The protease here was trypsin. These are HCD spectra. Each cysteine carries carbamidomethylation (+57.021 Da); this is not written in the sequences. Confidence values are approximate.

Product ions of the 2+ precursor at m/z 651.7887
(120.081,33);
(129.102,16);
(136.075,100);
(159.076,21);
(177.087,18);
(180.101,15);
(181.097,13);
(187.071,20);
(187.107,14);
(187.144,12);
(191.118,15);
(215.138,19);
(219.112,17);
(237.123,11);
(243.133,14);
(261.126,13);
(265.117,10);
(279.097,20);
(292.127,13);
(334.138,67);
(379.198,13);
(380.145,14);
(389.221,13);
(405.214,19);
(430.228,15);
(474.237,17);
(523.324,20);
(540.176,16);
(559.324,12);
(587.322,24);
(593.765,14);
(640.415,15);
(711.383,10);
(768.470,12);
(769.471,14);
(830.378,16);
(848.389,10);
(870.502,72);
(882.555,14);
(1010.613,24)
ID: IM(ox)GVGLCTYDAS (very likely)
Intensity explained: 31% | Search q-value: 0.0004 | Observed mass: 1301.563 Da | Specificity: one end was not made by the enzyme | Order taken from the database: I1-M2, G3-G5, C7-D10, A11-S12
Fragment annotation:
ion	m/z
imm(Y)	136.075
y2-H2O	159.076
y2	177.087
b2	261.126
int TYD	380.145
b5	474.237
b6-CH4SO	523.324
int CTYD	540.176
a6	559.324
b6	587.322